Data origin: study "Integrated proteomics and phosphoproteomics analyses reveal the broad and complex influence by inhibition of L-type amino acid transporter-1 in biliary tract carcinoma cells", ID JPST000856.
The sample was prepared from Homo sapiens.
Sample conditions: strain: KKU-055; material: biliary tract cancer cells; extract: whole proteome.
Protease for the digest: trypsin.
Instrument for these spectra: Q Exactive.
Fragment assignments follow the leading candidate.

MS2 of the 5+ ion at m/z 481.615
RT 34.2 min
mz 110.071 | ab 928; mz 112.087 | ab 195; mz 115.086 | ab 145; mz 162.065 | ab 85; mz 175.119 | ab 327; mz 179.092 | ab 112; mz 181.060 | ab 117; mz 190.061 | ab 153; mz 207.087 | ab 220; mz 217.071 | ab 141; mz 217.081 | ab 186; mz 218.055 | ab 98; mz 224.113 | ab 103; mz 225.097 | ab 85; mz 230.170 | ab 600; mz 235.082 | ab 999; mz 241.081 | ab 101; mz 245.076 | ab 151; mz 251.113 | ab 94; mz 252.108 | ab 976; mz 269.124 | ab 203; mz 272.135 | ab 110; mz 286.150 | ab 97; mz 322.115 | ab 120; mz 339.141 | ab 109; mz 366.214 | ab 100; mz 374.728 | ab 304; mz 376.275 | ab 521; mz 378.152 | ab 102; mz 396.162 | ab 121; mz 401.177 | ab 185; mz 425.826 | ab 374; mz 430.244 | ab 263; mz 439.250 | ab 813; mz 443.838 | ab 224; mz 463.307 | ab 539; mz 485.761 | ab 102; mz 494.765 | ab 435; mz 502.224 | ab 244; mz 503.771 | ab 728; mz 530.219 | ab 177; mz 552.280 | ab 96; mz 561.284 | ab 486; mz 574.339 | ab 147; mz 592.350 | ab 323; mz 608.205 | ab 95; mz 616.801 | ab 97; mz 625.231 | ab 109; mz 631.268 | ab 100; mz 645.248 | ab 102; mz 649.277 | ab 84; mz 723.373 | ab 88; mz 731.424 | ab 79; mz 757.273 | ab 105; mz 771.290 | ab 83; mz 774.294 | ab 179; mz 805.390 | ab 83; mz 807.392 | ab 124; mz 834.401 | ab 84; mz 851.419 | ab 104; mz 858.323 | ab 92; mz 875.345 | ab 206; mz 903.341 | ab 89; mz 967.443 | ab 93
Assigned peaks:
- y1 +K[+229.1629], 376.275
- y2 +S, 463.307
- y3 +E, 592.350
- y4^2 +R, 374.728
- y5^2 +E, 439.250
- y6^2 +E, 503.771
- y7^2 +D, 561.284
- b2 +NH, 252.108
- b3 +S, 339.141
- b4 +G, 396.162
- b6 +ND, 625.231
- y3-18, 574.339
- y4-17, 731.424
- y4-17^2, 366.214
- y5-18^2, 430.244
- y6-18^2, 494.765
- y7-18^2, 552.280
- y8-18^2, 616.801
- b2-17, 235.082
- b3-17, 322.115
- b4-18, 378.152
- b6-17, 608.205
- a2, 224.113
- internal HS-18, 207.087
- internal ES, 217.081
- internal HS, 225.097
- internal DE, 245.076
- internal RD, 272.135
- internal ER, 286.150
- internal DER, 401.177
- internal ERES, 502.224
- internal ERDE, 530.219
- H immonium, 110.071
- R-17 immonium, 112.087
- whole tag, 230.170
Rank 1: NHSGNDERDEEDEERESK[+229.1629]
Probability correct: 99%
PTMs: a TMT 6/10/11-plex tag on K18
Formula: C90[13C]4H147N30[15N]O43
Calculated mass: 2403.0374 Da
From protein: PHD finger protein 6 (PHF6, Q8IWS0)
Observed mass: 2403.039 Da